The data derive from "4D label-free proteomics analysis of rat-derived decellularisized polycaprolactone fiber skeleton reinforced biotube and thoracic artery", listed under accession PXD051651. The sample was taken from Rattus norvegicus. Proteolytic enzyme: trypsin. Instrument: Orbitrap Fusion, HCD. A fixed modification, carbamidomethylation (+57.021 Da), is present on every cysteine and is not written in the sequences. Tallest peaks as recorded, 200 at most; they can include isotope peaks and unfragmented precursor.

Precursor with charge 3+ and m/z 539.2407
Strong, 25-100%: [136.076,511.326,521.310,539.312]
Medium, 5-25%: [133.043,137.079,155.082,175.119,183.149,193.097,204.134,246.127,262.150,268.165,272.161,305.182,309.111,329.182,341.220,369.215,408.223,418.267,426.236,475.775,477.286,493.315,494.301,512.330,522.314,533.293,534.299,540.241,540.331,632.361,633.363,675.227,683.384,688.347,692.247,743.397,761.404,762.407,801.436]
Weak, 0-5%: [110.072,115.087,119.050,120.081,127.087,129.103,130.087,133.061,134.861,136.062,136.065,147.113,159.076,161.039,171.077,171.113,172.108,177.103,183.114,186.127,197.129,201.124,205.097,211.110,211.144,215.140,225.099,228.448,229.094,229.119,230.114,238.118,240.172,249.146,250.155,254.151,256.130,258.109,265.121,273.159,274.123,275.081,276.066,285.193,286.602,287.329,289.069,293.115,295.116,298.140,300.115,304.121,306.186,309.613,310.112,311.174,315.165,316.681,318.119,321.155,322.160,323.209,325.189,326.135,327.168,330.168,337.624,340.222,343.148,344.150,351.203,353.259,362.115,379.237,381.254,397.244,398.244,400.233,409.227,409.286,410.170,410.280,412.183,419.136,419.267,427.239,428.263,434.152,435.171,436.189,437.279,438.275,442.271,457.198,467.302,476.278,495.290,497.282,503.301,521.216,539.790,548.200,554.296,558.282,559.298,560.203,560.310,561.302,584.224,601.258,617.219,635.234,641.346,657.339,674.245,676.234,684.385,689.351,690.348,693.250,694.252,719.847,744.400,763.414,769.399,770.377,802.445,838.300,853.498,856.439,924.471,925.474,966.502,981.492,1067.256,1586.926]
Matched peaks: {"147.11": "y1 +K", "204.13": "y2 +G", "305.18": "y3 +T", "418.27": "y4 +I", "533.29": "y5 +D", "632.36": "y6 +V", "316.68": "y6^2+", "761.40": "y7 +E", "924.47": "y8 +Y", "981.49": "y9 +G", "274.12": "b2 +CI", "434.15": "b3 +C", "548.20": "b4 +N", "635.23": "b5 +S", "692.25": "b6 +G", "129.10": "y1-18", "130.09": "y1-17", "201.12": "y4-17^2+", "743.40": "y7-18", "617.22": "b5-18", "674.25": "b6-18", "675.23": "b6-17", "133.04": "a1", "246.13": "a2", "254.15": "int(ITG-18)", "272.16": "int(ITG)", "330.17": "int(DIT)", "362.12": "int(CNS)", "419.14": "int(CNSG)", "136.08": "immonium Y", "137.08": "immonium Y isotope", "306.19": "y3 isotope", "419.27": "y4 isotope", "534.30": "y5 isotope", "633.36": "y6 isotope", "676.23": "b6-17 isotope", "693.25": "b6 isotope", "694.25": "b6 2nd isotope", "744.40": "y7-18 isotope", "762.41": "y7 isotope", "763.41": "y7 2nd isotope", "925.47": "y8 isotope"}
Sequence: CICNSGYEVDITGK (very high)
Modifications: only the fixed ones
Theoretical neutral mass: 1614.7018 Da
Bond coverage: 12 of 13
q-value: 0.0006
Organism: Rattus norvegicus
Order not fixed by the main ion series: C1-I2